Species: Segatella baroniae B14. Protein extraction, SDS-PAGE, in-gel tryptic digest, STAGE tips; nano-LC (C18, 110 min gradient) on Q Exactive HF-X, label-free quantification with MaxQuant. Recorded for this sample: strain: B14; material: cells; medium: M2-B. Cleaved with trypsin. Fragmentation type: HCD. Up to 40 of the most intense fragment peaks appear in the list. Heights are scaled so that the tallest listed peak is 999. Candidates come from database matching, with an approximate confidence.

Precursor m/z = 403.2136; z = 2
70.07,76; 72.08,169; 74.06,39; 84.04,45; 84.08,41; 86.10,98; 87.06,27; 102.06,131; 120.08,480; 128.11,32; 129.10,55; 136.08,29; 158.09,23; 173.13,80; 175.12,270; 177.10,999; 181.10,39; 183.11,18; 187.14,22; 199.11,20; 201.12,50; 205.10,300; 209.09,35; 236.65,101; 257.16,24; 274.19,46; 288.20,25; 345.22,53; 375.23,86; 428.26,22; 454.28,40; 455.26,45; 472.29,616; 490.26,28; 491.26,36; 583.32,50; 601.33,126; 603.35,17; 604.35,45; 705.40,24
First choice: GFEPTVR
Estimated confidence: 0.99
Lower-ranked matches: none
Modified residues: none
Elemental formula: C36H56N10O11
Monoisotopic mass: 804.4130 Da
Precursor error: -0.4 ppm
Share of listed intensity explained: 87%
Cleavages seen: 5 of 6
From protein: Glycoside hydrolase, family 28 (PBR_0609, D8DZK3)
Protein's organism: Segatella baroniae
Precursor neutral mass: 804.413 Da
Interpreted peaks: a_2 (177.10); y_4 (472.29); F immonium (120.08); b_2 (205.10); y_1 (175.12); V immonium (72.08); E immonium (102.06); y_5 (601.33); y_4 2+ (236.65); y_3 (375.23); int(TV-CO) (173.13); P immonium (70.07); y_5-H2O (583.32); int(TV) (201.12); y_2 (274.19); E-H2O immonium (84.04); y_4-NH3 (455.26); y_4-H2O (454.28); T immonium (74.06); int(PT-H2O) (181.10); y_2-NH3 (257.16); y_1-NH3 (158.09); int(PT) (199.11); int(TV-H2O) (183.11)